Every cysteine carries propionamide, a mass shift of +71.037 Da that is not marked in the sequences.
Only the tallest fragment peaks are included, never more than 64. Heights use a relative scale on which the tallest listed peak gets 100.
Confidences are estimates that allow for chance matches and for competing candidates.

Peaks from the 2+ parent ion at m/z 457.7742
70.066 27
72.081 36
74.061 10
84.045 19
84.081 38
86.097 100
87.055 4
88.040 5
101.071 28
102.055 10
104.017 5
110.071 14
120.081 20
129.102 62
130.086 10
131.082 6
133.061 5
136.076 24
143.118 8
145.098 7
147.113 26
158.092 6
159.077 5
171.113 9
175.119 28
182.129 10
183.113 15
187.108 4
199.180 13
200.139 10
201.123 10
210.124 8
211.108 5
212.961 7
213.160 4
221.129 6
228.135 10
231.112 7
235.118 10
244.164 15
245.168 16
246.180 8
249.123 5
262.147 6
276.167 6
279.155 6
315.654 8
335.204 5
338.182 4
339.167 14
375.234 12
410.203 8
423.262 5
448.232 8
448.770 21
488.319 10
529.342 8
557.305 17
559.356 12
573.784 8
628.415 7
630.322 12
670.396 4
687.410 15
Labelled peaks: 72.08 immonium V | 84.05 immonium Q-17 | 86.10 immonium L/I | 101.07 a1 | 158.09 y1-17 | 175.12 y1 | 200.14 a2 | 210.12 b2-18 | 211.11 b2-17 | 228.14 b2 | 262.15 y2 | 335.20 y6-18^2 | 338.18 b3-18 | 339.17 b3-17 | 375.23 y3 | 410.20 b4-17 | 448.77 precursor-18^2 | 488.32 y4 | 559.36 y5 | 670.40 y6-17 | 687.41 y6
Proposed peptide: QVQALLSR
ID confidence: firm, 99%
Runners-up: nothing close
PTMs: none
Molecular formula: C39H71N13O12
Explained intensity: 41%
Backbone bonds with an ion: 6 of 7
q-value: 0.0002
Source protein: Rho guanine nucleotide exchange factor 37 (ARHGEF37, F1MJ96)
Organism: Bos taurus
Measured neutral mass: 913.534 Da
Residues the ladder does not order: Q1-V2

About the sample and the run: The sample was taken from Bos taurus. Recorded for this sample: strain: German Holstein; material: kidney cortex and medulla; medium: total mixed ration, 15% crude protein. Proteins were digested with trypsin. The instrument in this experiment was Q Exactive HF.